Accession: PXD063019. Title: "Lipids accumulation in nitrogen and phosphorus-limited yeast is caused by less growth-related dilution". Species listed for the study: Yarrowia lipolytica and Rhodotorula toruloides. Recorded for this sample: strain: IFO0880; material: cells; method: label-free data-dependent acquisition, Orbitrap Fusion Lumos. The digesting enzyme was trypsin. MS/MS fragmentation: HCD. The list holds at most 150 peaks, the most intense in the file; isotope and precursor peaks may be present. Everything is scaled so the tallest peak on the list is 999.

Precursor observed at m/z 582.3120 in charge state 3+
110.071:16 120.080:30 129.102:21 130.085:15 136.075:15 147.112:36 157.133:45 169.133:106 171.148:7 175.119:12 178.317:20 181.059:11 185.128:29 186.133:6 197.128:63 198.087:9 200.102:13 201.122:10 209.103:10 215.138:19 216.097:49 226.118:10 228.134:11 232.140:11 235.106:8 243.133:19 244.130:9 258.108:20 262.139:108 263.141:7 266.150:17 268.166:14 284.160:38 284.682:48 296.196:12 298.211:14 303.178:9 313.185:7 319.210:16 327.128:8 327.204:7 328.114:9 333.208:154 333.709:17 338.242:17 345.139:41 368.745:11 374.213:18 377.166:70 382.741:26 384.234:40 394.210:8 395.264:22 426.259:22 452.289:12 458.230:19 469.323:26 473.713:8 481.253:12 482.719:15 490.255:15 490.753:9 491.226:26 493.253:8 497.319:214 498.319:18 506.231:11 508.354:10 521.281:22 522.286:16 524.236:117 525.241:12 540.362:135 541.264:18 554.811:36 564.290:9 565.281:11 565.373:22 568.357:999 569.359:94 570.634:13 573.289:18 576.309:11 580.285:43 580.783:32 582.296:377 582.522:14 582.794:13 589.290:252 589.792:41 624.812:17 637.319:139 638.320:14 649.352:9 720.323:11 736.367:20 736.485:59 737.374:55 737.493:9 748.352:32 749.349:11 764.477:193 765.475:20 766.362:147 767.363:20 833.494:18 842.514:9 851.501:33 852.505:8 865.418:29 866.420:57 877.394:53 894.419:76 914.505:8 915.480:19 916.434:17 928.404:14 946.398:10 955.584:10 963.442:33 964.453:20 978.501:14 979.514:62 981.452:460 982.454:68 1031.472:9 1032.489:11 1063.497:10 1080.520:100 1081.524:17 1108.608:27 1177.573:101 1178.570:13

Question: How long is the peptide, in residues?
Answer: Residues: 16.

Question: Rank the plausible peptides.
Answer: RVAGLAPVSQELFDDK (confident)

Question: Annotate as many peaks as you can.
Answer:
* 120.080 = b2-NH3++
* 129.102 = y1-H2O+
* 130.085 = y1-NH3+
* 147.112 = y1+
* 157.133 = int. LA-CO
* 169.133 = int. PV-CO
* 185.128 = int. LA
* 186.133 = int. LA iso1
* 197.128 = int. PV
* 198.087 = int. SQ-H2O
* 215.138 = int. EL-CO
* 216.097 = int. SQ
* 228.134 = int. VAG
* 243.133 = int. EL
* 244.130 = y2-H2O+
* 258.108 = int. QE
* 262.139 = y2+
* 263.141 = y2+ iso1
* 266.150 = int. PVS-H2O
* 268.166 = int. APV
* 284.160 = int. PVS
* 284.682 = b6++
* 313.185 = int. AGLA
* 327.128 = int. SQE-H2O
* 333.208 = b7++
* 333.709 = b7++ iso1
* 345.139 = int. SQE
* 377.166 = y3+
* 382.741 = b8++
* 384.234 = b4+
* 426.259 = b9++
* 469.323 = a5+
* 482.719 = y8-NH3++
* 491.226 = y8++
* 497.319 = b5+
* 498.319 = b5+ iso1
* 524.236 = y4+
* 525.241 = y4+ iso1
* 540.362 = a6+
* 541.264 = int. PVSQE
* 554.811 = b11++
* 568.357 = b6+
* 569.359 = b6+ iso1
* 576.309 = precursor-H2O+++
* 580.285 = y10-H2O++
* 580.783 = y10-H2O++ iso1
* 589.290 = y10++
* 589.792 = y10++ iso1
* 624.812 = y11++
* 637.319 = y5+
* 638.320 = y5+ iso1
* 736.367 = y14-H2O++
* 736.485 = a8+
* 737.493 = a8+ iso1
* 748.352 = y6-H2O+
* 749.349 = y6-H2O+ iso1
* 764.477 = b8+
* 765.475 = b8+ iso1
* 766.362 = y6+
* 767.363 = y6+ iso1
* 833.494 = b9-H2O+
* 877.394 = y7-NH3+
* 894.419 = y7+
* 963.442 = y8-H2O+
* 964.453 = y8-H2O+ iso1
* 981.452 = y8+
* 982.454 = y8+ iso1
* 1063.497 = y9-NH3+
* 1080.520 = y9+
* 1081.524 = y9+ iso1
* 1108.608 = b11+
* 1177.573 = y10+
* 1178.570 = y10+ iso1

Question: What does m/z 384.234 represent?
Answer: mz=384.234; ion=b4+; description=the first 4 residues (RVAG), charge 1+

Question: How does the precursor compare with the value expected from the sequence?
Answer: The mass error is -0.8 ppm, as the calculated m/z is 582.3125.

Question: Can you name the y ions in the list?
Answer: y1, y2, y3, y4, y5, y6, y7, y8, y9, y10 and y11.